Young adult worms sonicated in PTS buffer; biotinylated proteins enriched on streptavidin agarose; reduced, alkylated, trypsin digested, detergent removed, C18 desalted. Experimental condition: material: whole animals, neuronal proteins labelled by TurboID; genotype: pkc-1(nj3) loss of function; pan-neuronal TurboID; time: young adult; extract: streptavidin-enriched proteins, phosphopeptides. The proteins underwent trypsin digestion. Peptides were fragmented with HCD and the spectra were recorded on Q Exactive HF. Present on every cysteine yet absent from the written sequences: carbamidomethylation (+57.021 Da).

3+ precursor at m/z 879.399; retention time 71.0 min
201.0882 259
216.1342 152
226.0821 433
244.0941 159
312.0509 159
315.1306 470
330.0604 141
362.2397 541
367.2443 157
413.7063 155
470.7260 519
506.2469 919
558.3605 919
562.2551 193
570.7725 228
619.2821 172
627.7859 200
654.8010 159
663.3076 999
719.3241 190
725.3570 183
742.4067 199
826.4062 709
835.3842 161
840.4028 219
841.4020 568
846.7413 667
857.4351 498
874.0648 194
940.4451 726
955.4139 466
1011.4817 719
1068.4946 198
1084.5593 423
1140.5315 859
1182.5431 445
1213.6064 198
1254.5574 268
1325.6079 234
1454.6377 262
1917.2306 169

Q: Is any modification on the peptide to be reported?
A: Yes, list phosphorylation on S18.

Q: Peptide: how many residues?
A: A total of 23 residues.

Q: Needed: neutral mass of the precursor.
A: Evaluating 3 × (m/z − 1.00728) gives 2635.175 Da.

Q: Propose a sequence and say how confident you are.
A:
  RPLESNENAENAENLDDS[+79.9663]PVSKK (prob. 99%)

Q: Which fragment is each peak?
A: internal AE (201.0882); internal SK (216.1342); internal NE-H2O (226.0821); internal NE (244.0941); internal ENA (315.1306); y3 (362.2397); b3 (367.2443); b7++ (413.7063); b8++ (470.7260); b9++ (506.2469); y5 (558.3605); b10-NH3++ (562.2551); b10++ (570.7725); b11-NH3++ (619.2821); b11++ (627.7859); b12-NH3++ (654.8010); b12++ (663.3076); b13-NH3++ (719.3241); y6 (725.3570); y7-H3PO4 (742.4067); b7 (826.4062); b15++ (841.4020); precursor-H3PO4+++ (846.7413); y8-H3PO4 (857.4351); b8 (940.4451); y8 (955.4139); b9 (1011.4817); y9 (1068.4946); y10-H3PO4 (1084.5593); b10 (1140.5315); y10 (1182.5431); y11-H3PO4 (1213.6064); b11 (1254.5574); b12 (1325.6079); b13 (1454.6377)

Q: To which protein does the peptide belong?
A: DZF domain-containing protein (zfr-1, E9RKC7), residues 732 to 754.

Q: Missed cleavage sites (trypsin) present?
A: The sequence shows 1: after K22.

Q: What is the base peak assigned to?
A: It is b12++ at m/z 663.3076: the first 12 residues (RPLESNENAENA), charge 2+.

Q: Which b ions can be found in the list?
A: b3, b7, b8, b9, b10, b11, b12, b13 and b15.